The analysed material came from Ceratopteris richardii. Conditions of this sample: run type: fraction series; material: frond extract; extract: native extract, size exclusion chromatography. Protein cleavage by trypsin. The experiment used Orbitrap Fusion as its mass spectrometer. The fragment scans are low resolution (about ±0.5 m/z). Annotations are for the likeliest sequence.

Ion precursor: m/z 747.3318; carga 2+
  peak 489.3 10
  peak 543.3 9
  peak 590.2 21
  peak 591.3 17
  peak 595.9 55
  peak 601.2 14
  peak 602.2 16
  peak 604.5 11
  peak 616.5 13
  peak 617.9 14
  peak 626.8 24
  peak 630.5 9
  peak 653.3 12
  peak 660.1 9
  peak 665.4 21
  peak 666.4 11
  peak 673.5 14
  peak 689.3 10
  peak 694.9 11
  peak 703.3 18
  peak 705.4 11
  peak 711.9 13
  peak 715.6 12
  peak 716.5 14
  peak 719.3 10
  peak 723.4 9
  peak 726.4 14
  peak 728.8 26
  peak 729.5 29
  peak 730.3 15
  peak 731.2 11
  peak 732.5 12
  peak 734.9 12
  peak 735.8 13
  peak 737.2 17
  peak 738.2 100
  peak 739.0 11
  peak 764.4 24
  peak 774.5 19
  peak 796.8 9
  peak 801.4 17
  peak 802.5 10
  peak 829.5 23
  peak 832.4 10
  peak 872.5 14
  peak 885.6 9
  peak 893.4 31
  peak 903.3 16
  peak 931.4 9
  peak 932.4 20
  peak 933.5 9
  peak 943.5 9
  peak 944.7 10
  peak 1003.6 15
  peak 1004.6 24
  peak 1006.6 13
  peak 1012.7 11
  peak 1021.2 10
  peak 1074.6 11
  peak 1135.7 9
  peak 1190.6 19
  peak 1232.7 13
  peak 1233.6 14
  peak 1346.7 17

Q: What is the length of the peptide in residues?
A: 13 residues long.

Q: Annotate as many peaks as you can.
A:
* 665.4 = y5
* 764.4 = y6 +V
* 893.4 = y7 +E
* 1006.6 = y8 +L
* 1190.6 = y10 +PS
* 595.9 = y10²⁺
* 653.3 = y11²⁺ +D
* 601.2 = b6
* 829.5 = b8 +EV
* 738.2 = precursor-H2O²⁺
* 666.4 = y5 iso1

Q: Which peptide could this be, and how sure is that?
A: MGDPSLEVTEEMR (confident)

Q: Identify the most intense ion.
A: m/z 738.2 corresponds to precursor-H2O²⁺, i.e. the whole peptide after loss of water.

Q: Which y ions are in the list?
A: y5, y6, y7, y8, y10 and y11.

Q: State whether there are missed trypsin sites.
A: No missed sites.

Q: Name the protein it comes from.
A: STI1 domain-containing protein (KP509_05G013500, A0A8T2UR01), residues 112 to 124.